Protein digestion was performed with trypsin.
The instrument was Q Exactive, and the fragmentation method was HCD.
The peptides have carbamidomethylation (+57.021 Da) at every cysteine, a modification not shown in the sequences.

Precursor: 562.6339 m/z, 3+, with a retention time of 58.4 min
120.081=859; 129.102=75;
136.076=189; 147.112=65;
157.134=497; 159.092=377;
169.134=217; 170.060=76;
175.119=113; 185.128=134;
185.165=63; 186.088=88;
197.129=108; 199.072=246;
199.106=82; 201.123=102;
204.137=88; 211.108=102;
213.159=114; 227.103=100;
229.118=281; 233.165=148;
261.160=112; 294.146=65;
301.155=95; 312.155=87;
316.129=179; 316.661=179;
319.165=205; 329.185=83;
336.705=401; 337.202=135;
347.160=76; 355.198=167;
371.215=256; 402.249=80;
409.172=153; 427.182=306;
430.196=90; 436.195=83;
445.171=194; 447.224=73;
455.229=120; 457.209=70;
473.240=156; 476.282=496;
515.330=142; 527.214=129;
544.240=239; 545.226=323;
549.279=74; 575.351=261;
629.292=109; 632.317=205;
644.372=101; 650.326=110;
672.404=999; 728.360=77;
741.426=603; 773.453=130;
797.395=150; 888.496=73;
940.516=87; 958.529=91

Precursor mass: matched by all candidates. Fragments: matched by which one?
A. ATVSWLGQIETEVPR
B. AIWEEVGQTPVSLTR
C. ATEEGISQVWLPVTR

B

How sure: very strong
Fragment assignments:
157.134 a2
159.092 W immonium
175.119 y1
185.128 b2
336.705 y6^2
445.171 int WEE
476.282 y4
544.240 int WEEV
575.351 y5
629.292 b5
672.404 y6
728.360 b6
773.453 y7
940.516 y9-H2O
958.529 y9